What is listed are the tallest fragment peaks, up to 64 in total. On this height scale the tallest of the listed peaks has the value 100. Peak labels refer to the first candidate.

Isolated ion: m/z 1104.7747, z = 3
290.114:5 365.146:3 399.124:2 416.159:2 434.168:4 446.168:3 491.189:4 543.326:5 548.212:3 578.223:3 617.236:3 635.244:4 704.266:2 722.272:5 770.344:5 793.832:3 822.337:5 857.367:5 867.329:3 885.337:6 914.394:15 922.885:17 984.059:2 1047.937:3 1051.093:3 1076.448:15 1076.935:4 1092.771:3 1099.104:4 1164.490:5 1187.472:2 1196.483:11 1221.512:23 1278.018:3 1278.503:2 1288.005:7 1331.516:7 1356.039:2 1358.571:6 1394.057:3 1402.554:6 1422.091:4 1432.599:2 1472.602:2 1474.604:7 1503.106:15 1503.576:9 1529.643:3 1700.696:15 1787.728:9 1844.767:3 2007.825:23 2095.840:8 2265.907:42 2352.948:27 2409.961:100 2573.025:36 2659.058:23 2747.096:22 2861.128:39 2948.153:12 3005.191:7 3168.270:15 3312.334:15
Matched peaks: {"770.344": "y8", "857.367": "y9 +S", "914.394": "y10 +G", "1164.490": "y12 +SY", "1221.512": "y13 +G", "1358.571": "y14 +H", "1472.602": "y16 +GG", "1529.643": "y17 +G", "793.832": "y18^2 +G", "822.337": "y19^2 +G", "1700.696": "y20 +G", "1787.728": "y21 +S", "1844.767": "y22 +G", "922.885": "y22^2", "2007.825": "y23 +Y", "1047.937": "y24^2 +S", "1076.448": "y25^2 +G", "2265.907": "y27 +GG", "2352.948": "y28 +S", "2409.961": "y29 +G", "2573.025": "y30 +Y", "2747.096": "y32 +SS", "1402.554": "y33^2 +G", "2948.153": "y35 +SG", "1474.604": "y35^2", "3005.191": "y36 +G", "1503.106": "y36^2", "3168.270": "y37 +Y", "365.146": "b4", "2861.128": "b35", "1196.483": "y29-18^2", "1278.018": "y30-18^2", "1278.503": "y30-17^2", "1394.057": "y33-17^2", "1422.091": "y34-18^2", "290.114": "b3-18", "434.168": "b5-18", "491.189": "b6-18", "548.212": "b7-18", "635.244": "b8-18", "722.272": "b9-18", "885.337": "b10-18", "1099.104": "p-17^3"}
Possible sequences:
1. GSYGSGGSSYGSGGGSYGSGGGGGGHGSYGSGSSSGGYR (prob. 0.99)
Monoisotopic mass: 3311.3008 Da
Precursor mass error: +0.4 ppm
Explained intensity: 83%
Bonds covered: 26 of 38
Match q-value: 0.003

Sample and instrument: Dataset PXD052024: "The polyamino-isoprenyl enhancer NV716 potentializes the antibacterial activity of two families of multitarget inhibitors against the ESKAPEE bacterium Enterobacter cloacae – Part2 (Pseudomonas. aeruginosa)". Source organism: Pseudomonas aeruginosa BWHPSA046. Experimental condition: strain: PAO1; material: total cell lysate; extract: streptavidin enrichment of desthiobiotin-clicked proteins. Protein cleavage by trypsin. Instrument for these spectra: Q Exactive Plus. Note that fragments of known charge are reported as if singly charged.